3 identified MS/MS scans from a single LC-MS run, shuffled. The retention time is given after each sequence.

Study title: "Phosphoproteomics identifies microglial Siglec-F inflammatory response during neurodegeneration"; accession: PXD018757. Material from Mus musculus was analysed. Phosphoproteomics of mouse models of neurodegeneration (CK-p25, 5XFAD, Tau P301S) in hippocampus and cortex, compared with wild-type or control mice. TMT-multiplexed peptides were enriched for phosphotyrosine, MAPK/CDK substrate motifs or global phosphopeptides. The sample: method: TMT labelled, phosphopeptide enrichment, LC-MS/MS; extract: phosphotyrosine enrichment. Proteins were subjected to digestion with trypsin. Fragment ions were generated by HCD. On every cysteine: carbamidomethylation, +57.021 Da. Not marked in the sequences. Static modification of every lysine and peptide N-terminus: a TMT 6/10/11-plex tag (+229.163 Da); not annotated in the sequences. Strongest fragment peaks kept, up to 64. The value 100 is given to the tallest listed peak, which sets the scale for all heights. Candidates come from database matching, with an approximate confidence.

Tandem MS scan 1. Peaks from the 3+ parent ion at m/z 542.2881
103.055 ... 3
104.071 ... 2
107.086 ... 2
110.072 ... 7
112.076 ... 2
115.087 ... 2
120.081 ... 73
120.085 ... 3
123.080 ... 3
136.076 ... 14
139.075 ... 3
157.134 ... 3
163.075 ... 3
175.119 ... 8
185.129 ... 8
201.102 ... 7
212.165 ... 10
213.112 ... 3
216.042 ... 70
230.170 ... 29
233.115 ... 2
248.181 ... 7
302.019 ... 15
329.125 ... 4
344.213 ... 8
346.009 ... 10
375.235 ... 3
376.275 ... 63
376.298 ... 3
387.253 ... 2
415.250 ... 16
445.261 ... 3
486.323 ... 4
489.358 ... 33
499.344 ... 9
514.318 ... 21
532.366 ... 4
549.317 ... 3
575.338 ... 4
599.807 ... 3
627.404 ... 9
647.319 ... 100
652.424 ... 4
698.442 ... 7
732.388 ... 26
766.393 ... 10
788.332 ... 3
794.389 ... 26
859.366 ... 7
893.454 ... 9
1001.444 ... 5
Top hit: NTSDFVY[Phospho]LK (prob. 0.99)
Ions assigned:
120.081  immonium F
136.076  immonium Y
216.042  immonium Y(ph)
230.170  whole tag
344.213  b1
376.275  y1
445.261  b2
489.358  y2
647.319  b4
732.388  y3
766.393  a5
794.389  b5
893.454  b6
Eluted at 145.3 min

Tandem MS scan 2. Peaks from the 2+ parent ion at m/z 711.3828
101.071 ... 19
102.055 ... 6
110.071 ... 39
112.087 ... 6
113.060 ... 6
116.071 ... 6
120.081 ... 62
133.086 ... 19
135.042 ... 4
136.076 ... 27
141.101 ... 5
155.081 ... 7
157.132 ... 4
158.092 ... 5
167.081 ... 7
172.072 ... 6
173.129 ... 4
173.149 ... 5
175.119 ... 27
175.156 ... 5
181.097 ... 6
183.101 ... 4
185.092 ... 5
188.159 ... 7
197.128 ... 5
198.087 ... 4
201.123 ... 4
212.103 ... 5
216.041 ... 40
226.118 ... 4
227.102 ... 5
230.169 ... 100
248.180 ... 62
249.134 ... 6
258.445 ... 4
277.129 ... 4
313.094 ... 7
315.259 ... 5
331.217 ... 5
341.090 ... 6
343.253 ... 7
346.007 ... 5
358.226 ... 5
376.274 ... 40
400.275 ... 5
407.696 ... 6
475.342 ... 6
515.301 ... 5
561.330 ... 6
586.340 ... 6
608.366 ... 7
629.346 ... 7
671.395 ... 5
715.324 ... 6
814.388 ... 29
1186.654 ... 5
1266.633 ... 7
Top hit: LY[Phospho]EVMTK (prob. 0.90)
Ions assigned:
102.055  immonium E
136.076  immonium Y
216.041  immonium Y(ph)
230.169  whole tag
315.259  a1
343.253  b1
376.274  y1
608.366  y3
715.324  b3
814.388  b4
Eluted at 146.2 min

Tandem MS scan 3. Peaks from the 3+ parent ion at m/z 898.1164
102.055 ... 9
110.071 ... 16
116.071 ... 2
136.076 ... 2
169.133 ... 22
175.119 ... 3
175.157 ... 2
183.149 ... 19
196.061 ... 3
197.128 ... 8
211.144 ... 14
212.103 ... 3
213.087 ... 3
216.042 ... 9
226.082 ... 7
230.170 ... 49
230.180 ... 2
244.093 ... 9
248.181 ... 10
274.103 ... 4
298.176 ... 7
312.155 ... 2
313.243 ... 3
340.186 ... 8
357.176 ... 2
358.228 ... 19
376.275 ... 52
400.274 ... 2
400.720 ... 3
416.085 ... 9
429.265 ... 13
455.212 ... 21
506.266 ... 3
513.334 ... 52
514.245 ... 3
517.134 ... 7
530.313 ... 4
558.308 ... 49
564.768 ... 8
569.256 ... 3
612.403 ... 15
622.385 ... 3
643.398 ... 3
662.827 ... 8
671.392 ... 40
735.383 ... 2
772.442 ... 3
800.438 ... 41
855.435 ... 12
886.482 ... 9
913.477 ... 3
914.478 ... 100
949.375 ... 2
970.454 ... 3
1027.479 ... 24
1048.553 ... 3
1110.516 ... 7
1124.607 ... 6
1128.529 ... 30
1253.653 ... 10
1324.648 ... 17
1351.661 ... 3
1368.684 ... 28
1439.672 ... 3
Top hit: QAEIENPLEDPVTGDY[Phospho]VHK (prob. 0.99)
Ions assigned:
102.055  immonium E
110.071  immonium H
136.076  immonium Y
169.133  internal PV-CO
183.149  internal PL-CO
197.128  internal PV
211.144  internal PL
212.103  internal NP
213.087  internal DP
216.042  immonium Y(ph)
226.082  internal EN-H2O
230.170  whole tag
244.093  internal EN
274.103  internal TGD
298.176  internal PVT
312.155  internal DPV
340.186  internal PLE
357.176  internal IEN
358.228  b1
376.275  y1
416.085  internal GDY[Phospho]
429.265  b2
455.212  internal PLED
513.334  y2
514.245  y6(2+)
517.134  internal TGDY[Phospho]
530.313  a3
558.308  b3
564.768  y7(2+)
612.403  y3
643.398  a4
662.827  y9(2+)
671.392  b4
772.442  a5
800.438  b5
855.435  y4
886.482  a6
914.478  b6
970.454  y5
1027.479  y6
1110.516  y7-H2O
1124.607  b8
1128.529  y7
1253.653  b9
1324.648  y9
1351.661  b10-NH3
1368.684  b10
1439.672  y10
Eluted at 136.6 min